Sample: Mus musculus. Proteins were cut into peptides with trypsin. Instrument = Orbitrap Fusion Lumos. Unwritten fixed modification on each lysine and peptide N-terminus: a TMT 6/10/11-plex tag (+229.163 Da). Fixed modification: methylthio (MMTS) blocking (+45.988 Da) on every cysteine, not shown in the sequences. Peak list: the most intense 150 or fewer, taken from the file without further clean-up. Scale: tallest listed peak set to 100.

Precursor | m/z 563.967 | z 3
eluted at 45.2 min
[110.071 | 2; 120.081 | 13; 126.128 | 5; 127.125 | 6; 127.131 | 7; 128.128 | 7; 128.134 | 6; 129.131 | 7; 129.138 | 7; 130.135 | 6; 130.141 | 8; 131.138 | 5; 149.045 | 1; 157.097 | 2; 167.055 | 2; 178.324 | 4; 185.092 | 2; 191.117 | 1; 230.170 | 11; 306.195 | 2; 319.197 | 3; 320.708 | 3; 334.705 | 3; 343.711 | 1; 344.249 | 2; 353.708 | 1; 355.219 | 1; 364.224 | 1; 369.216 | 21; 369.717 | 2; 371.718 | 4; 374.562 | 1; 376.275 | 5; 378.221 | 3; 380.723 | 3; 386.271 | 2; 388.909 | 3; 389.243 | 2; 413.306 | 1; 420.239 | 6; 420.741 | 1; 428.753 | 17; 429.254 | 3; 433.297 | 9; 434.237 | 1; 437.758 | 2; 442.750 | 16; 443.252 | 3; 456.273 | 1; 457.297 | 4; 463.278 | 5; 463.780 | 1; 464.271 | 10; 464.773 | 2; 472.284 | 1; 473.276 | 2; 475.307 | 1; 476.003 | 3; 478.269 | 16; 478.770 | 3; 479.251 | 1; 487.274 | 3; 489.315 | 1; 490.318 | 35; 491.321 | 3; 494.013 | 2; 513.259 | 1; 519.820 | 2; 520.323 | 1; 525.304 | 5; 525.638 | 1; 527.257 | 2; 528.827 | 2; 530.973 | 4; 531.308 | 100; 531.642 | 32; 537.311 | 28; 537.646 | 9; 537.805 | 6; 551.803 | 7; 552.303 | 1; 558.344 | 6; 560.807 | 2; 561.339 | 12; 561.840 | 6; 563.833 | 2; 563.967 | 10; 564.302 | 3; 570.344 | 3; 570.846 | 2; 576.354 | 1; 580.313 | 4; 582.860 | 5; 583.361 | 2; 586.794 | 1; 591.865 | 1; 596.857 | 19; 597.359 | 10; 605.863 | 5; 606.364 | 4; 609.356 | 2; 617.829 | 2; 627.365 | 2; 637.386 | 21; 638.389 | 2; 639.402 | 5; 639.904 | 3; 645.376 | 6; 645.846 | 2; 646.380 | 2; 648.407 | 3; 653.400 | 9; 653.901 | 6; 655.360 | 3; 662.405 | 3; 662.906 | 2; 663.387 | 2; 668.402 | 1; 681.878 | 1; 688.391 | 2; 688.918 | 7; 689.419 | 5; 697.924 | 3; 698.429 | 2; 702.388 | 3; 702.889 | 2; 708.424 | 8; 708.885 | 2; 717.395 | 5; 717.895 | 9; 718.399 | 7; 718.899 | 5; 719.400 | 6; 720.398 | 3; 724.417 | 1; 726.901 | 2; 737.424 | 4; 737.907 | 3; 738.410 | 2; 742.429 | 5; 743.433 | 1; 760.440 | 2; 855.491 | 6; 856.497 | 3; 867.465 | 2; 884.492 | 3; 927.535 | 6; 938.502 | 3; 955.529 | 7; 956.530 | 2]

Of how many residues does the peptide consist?
A total of 12 residues.

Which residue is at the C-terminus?
Lysine (K).

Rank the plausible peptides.
RPAGGS[Phospho]FAFGGK (99%)

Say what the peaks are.
120.081 = Imm-F, 126.128 = reporter, 127.125 = reporter, 127.131 = reporter, 128.128 = reporter, 128.134 = reporter, 129.131 = reporter, 129.138 = reporter, 130.135 = reporter, 130.141 = reporter, 131.138 = reporter, 230.170 = whole tag, 306.195 = b4++, 319.197 = y4++, 334.705 = b5++, 369.216 = b6-H3PO4++, 369.717 = b6-H3PO4++ M+1, 376.275 = y1, 386.271 = b1, 433.297 = y2, 442.750 = b7-H3PO4++, 443.252 = b7-H3PO4++ M+1, 478.269 = b8-H3PO4++, 478.770 = b8-H3PO4++ M+1, 490.318 = y3, 491.321 = y3 M+1, 527.257 = b8++, 531.308 = parent-H3PO4+++, 531.642 = parent-H3PO4+++ M+1, 551.803 = b9-H3PO4++, 552.303 = b9-H3PO4++ M+1, 563.967 = parent+++, 564.302 = parent+++ M+1, 580.313 = b10-H3PO4++, 637.386 = y4, 638.389 = y4 M+1, 668.402 = b5, 708.424 = y5, 737.424 = b6-H3PO4, 855.491 = y6, 856.497 = y6 M+1, 884.492 = b7-H3PO4, 955.529 = b8-H3PO4, 956.530 = b8-H3PO4 M+1